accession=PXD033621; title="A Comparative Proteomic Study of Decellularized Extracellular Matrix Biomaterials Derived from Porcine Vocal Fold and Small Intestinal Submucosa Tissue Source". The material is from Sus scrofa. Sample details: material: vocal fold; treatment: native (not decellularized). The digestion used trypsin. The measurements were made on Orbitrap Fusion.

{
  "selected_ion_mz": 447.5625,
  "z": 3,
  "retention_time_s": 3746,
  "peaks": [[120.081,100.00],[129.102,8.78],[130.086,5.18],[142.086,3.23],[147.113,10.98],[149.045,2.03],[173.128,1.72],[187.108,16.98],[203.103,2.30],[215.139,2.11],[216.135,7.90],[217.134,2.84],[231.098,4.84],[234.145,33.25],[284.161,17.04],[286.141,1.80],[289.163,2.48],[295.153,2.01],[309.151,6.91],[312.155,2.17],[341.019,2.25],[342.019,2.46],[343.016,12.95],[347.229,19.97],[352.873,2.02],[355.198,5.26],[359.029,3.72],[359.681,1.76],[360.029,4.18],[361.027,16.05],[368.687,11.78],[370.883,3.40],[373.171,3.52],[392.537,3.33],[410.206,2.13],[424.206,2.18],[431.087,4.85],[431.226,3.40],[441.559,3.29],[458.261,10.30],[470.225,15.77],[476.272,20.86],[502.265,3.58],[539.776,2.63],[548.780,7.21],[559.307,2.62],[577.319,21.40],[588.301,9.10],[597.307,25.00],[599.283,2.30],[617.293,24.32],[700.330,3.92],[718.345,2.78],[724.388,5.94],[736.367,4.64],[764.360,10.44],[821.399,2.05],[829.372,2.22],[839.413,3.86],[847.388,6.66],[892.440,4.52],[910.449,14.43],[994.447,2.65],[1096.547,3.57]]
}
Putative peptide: FPK(cm)ADFTEISK
Conf.: 75%
Competing matches: -
Neutral mass: 1339.666 Da
Fragment annotation: 120.081 [immonium F]; 129.102 [y1-H2O]; 130.086 [y1-NH3]; 147.113 [y1]; 203.103 [TE-CO internal]; 216.135 [y2-H2O]; 217.134 [a2]; 231.098 [TE internal]; 234.145 [y2]; 284.161 [PK(cm) internal]; 289.163 [y5²⁺]; 309.151 [b5²⁺]; 347.229 [y3]; 355.198 [PK(cm)A internal]; 373.171 [K(cm)AD internal]; 424.206 [b7-H2O²⁺]; 431.226 [b3]; 441.559 [p-H2O³⁺]; 458.261 [y4-H2O]; 470.225 [PK(cm)AD internal]; 476.272 [y4]; 502.265 [b4]; 539.776 [y9-H2O²⁺]; 548.780 [y9²⁺]; 559.307 [y5-H2O]; 577.319 [y5]; 588.301 [y10-H2O²⁺]; 597.307 [y10²⁺]; 599.283 [b5-H2O]; 617.293 [b5]; 718.345 [PK(cm)ADFT internal]; 724.388 [y6]; 736.367 [a6]; 764.360 [b6]; 821.399 [y7-H2O]; 839.413 [y7]; 892.440 [y8-H2O]; 910.449 [y8]; 994.447 [b8]; 1096.547 [y9]